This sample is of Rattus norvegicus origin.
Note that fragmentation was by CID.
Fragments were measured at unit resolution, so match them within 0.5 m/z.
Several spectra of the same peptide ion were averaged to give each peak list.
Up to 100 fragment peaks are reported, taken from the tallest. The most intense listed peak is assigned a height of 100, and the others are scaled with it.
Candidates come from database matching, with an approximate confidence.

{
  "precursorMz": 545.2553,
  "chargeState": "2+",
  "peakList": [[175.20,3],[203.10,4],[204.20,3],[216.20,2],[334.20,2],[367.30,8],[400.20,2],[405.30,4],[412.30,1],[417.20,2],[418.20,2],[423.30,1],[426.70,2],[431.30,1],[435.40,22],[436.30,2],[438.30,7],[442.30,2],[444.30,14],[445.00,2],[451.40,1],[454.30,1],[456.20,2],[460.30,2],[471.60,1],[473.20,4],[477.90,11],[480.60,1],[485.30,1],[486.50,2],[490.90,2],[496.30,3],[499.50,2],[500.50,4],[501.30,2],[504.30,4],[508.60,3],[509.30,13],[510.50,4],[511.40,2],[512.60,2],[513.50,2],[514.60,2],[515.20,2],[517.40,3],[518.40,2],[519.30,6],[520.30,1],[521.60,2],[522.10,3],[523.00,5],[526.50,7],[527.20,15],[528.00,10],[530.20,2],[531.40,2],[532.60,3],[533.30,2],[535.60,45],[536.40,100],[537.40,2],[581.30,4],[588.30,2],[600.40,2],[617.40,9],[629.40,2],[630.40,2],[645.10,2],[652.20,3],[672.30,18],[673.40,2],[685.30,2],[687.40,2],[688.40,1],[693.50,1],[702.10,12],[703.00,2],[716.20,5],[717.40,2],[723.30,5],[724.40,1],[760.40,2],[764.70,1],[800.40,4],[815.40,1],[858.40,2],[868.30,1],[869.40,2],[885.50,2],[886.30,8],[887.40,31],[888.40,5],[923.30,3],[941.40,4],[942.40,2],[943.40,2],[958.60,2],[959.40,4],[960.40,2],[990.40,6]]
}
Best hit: VCSQYAAYGK, 99%
Elemental formula: C48H72N12O15S
Source protein: Vitamin D-binding protein (Gc, P04276)
Position in protein: 219-228
Peaks accounted for: 203.10 -> b_2+; 367.30 -> y_3+; 400.20 -> b_4-H2O+; 418.20 -> b_4+; 435.40 -> y_8-H2O++; 438.30 -> y_4+; 444.30 -> y_8++; 509.30 -> y_5+; 536.40 -> precursor-H2O++; 581.30 -> b_5+; 652.20 -> b_6+; 672.30 -> y_6+; 673.40 -> y_6+ M+1; 723.30 -> b_7+; 724.40 -> b_7+ M+1; 800.40 -> y_7+; 886.30 -> b_8+; 887.40 -> y_8+; 888.40 -> y_8+ M+1; 990.40 -> y_9+